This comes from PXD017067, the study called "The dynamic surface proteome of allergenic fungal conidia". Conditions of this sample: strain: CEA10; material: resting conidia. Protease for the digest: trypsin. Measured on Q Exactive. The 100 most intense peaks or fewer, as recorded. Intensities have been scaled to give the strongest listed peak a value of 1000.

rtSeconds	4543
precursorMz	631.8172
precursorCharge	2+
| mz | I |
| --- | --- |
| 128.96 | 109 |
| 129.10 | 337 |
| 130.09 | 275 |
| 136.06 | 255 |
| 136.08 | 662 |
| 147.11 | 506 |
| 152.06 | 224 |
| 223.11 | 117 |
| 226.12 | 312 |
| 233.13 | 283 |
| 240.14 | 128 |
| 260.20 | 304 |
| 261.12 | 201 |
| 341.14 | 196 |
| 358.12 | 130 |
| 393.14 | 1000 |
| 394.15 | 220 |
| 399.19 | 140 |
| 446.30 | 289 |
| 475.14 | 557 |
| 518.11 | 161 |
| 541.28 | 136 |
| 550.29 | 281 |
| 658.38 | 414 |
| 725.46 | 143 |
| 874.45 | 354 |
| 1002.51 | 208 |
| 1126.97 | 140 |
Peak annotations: y1 +K (147.11); y2 +I (260.20); y4 +SV (446.30); y6 +PD (658.38); y8 +DT (874.45); y9 +Q (1002.51); y10 2+ +P (550.29); b2 +YP (261.12); y1-H2O (129.10); y1-NH3 (130.09); y10-H2O 2+ (541.28); a2 (233.13); int(PQ) (226.12); int(PQD) (341.14); int(PDSV) (399.19); immonium Y (136.08)
Assignment: YPQDTPDSVIK [high]
Modified residues: none
Formula: C56H87N13O20
Calculated mass: 1261.6190 Da
Mass error: +0.6 ppm
Protein match: Uncharacterized protein (AFUA_1G07500, Q4WJ24)
Precursor neutral mass: 1261.620 Da
Specificity: one end was not made by the enzyme